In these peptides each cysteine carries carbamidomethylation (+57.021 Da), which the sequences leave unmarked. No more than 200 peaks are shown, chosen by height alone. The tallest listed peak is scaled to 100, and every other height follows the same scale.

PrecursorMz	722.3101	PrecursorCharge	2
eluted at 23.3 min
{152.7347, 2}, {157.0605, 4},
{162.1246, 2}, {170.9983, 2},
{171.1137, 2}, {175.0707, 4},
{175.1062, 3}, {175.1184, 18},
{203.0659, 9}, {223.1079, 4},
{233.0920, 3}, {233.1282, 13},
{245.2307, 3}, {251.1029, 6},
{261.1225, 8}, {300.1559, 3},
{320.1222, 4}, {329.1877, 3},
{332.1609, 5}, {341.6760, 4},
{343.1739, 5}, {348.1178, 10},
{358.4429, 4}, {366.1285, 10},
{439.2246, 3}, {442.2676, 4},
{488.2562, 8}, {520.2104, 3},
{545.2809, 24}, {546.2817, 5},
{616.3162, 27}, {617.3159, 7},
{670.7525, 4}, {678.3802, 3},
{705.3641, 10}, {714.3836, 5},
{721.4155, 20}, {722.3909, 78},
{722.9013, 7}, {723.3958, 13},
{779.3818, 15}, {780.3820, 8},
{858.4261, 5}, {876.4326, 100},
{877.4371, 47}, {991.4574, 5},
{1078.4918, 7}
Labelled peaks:
175.1184 → y1 +R
488.2562 → y6
545.2809 → y7 +G
616.3162 → y8 +A
779.3818 → y9 +Y
876.4326 → y10 +P
991.4574 → y11 +D
1078.4918 → y12 +S
203.0659 → b2 +SD
366.1285 → b3 +Y
343.1739 → y4-NH3
348.1178 → b3-H2O
175.0707 → a2
223.1079 → internal YS-CO
233.0920 → internal YS-H2O
233.1282 → internal PY-CO
251.1029 → internal YS
261.1225 → internal PY
332.1609 → internal PYA
546.2817 → y7 M+1
617.3159 → y8 M+1
780.3820 → y9 M+1
877.4371 → y10 M+1
Peptide: SDYSDPYAGGAGGAR (near certain)
Modifications: none; Calculated mass: 1442.6062 Da; Error: -0.4 ppm; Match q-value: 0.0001; Protein: MARVEL domain-containing protein (MMYC01_205593, A0A175W413); Residues: 232-246; Organism: Madurella mycetomatis; Neutral mass: 1442.606 Da

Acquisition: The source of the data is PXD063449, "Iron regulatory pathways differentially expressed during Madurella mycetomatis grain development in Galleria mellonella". Organism: Madurella mycetomatis. Enzyme used for proteolysis: trypsin. Acquisition details: instrument Q Exactive, fragmentation HCD.